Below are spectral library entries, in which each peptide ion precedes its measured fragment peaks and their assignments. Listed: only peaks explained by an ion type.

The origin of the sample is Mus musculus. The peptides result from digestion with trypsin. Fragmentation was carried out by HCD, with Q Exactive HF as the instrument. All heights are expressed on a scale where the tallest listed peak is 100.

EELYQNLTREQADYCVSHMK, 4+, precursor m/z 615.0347
(101.071 6) (Imm-Q)
(102.055 8) (a1)
(110.072 14) (Imm-H)
(136.076 100) (Imm-Y)
(147.113 5) (y1)
(225.098 5) (int. SH)
(231.097 15) (a2)
(241.082 11) (b2-H2O)
(259.092 16) (b2)
(278.153 9) (y2)
(292.129 13) (int. YQ)
(354.166 11) (b3-H2O)
(415.212 8) (y3)
(434.197 5) (y7(2+))
(502.243 16) (y4)
(601.312 11) (y5)
(704.320 21) (y6)
(784.353 16) (y13(2+))
(840.892 8) (y14(2+))
(867.385 12) (y7)
(897.915 21) (y15(2+))
(953.433 10) (y16-NH3(2+))
(961.946 8) (y16(2+))
(982.409 6) (y8)
Certainty: very strong, 99%